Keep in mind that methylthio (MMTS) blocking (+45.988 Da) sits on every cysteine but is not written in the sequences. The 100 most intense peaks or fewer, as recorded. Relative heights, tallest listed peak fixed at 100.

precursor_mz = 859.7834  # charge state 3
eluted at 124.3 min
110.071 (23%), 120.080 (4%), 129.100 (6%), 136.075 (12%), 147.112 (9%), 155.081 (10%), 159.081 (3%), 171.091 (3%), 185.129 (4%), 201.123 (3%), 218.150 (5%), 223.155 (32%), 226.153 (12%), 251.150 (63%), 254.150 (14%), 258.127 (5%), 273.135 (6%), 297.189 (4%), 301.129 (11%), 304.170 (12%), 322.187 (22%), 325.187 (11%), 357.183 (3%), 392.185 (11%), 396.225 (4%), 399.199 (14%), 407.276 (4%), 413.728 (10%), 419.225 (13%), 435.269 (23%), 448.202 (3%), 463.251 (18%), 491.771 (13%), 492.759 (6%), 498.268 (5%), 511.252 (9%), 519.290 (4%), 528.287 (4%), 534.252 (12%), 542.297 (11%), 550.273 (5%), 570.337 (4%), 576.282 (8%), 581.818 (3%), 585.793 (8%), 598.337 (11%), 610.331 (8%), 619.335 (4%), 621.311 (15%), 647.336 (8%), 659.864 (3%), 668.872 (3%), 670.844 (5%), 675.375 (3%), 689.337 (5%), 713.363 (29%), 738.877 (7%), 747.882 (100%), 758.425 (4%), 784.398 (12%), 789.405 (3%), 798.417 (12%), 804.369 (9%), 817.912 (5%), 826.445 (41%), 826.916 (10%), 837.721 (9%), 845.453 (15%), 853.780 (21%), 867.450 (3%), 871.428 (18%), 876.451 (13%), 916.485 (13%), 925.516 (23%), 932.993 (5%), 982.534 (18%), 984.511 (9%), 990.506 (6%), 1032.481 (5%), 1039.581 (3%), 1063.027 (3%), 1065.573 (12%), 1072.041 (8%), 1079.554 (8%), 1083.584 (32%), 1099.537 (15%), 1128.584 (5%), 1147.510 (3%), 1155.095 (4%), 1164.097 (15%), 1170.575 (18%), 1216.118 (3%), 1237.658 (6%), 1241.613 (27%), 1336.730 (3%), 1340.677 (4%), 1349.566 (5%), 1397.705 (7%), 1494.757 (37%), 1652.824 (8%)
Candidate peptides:
  HLALYDIVGTPGVAADLSHIDSNAK (confidence 99%)
Modifications: none
Chemical formula: C114H181N31O37
Error: +1.9 ppm
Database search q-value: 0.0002
Observed mass: 2576.328 Da
Labelled peaks: 110.071 -> imm. H, 136.075 -> imm. Y, 147.112 -> y(1), 155.081 -> internal PG, 185.129 -> internal LA, 201.123 -> y(2)-NH3, 218.150 -> y(2), 223.155 -> a(2), 251.150 -> b(2), 254.150 -> internal PGV, 322.187 -> b(3), 325.187 -> internal PGVA, 357.183 -> b(6)^2, 396.225 -> internal PGVAA, 407.276 -> a(4), 413.728 -> b(7)^2, 419.225 -> y(4), 435.269 -> b(4), 491.771 -> b(9)^2, 492.759 -> y(9)^2, 511.252 -> internal PGVAAD, 534.252 -> y(5), 542.297 -> b(10)^2, 550.273 -> y(10)^2, 570.337 -> a(5), 581.818 -> b(11)-H2O^2, 585.793 -> y(11)^2, 598.337 -> b(5), 610.331 -> b(12)-H2O^2, 619.335 -> b(12)^2, 621.311 -> y(12)^2, 647.336 -> y(6), 659.864 -> b(13)-H2O^2, 668.872 -> b(13)^2, 670.844 -> y(13)^2, 713.363 -> b(6), 738.877 -> y(15)-H2O^2, 747.882 -> y(15)^2, 784.398 -> y(7), 789.405 -> y(16)-H2O^2, 817.912 -> y(17)-H2O^2, 826.445 -> b(7), 826.916 -> y(17)^2, 853.780 -> precursor-H2O^3, 867.450 -> y(18)-H2O^2, 871.428 -> y(8), 876.451 -> y(18)^2, 925.516 -> b(8), 932.993 -> y(19)^2, 982.534 -> b(9), 984.511 -> y(9), 990.506 -> y(20)^2, 1063.027 -> y(21)-H2O^2, 1065.573 -> b(10)-H2O, 1072.041 -> y(21)^2, 1083.584 -> b(10), 1099.537 -> y(10), 1128.584 -> y(22)^2, 1155.095 -> y(23)-H2O^2, 1164.097 -> y(23)^2, 1170.575 -> y(11), 1216.118 -> b(24)^2, 1237.658 -> b(12), 1241.613 -> y(12), 1336.730 -> b(13), 1340.677 -> y(13), 1397.705 -> y(14), 1494.757 -> y(15), 1652.824 -> y(17)

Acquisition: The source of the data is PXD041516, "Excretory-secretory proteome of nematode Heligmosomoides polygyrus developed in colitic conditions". Source organism: Heligmosomoides polygyrus bakeri. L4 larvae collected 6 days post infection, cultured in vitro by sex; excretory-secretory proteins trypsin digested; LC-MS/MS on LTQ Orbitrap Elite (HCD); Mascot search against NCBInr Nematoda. The sample: material: excretory-secretory products; time: L4 stage (6 days post infection). Proteins were subjected to digestion with trypsin. Spectra from LTQ Orbitrap Elite.